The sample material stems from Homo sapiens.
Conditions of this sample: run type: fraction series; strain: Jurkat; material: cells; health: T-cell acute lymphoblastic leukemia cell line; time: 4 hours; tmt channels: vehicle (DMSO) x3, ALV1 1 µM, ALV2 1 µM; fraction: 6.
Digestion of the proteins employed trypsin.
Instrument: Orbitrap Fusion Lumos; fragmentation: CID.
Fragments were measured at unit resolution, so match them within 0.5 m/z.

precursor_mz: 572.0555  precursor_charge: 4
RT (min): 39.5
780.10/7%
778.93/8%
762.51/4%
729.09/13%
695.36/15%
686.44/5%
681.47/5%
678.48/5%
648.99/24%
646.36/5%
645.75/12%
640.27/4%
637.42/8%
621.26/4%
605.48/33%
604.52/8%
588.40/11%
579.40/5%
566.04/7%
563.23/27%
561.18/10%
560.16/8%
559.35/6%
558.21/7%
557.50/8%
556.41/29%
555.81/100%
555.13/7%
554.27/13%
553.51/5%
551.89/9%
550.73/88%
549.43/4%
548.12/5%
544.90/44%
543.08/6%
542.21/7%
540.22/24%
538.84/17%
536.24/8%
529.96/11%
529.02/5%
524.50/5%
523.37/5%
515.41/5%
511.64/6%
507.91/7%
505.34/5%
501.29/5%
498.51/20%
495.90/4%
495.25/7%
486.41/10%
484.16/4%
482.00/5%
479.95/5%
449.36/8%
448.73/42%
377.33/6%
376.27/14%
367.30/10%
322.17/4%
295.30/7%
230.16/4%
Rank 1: YEHALSQC[Carbamidomethyl]SVDVYK[TMT6plex]K[TMT6plex] (99%)
Modified residues: carbamidomethylation on C8, a TMT 6/10/11-plex tag on K14 and a TMT 6/10/11-plex tag on K15; Calculated mass: 2284.1927 Da; Error: +0.1 ppm; Matched intensity: 41%; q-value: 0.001; Organism: Homo sapiens
Interpreted peaks: 555.81 y5++ | 448.73 y3++ | 605.48 y6++ | 648.99 y7++ | 498.51 y4++ | 538.84 b9++ | 695.36 b12++ | 376.27 y1 | 729.09 y8++ | 645.75 b11++ | 529.96 b9-H2O++ | 588.40 b10++ | 486.41 b8-H2O++ or y8+++ | 367.30 y2++ | 501.29 b4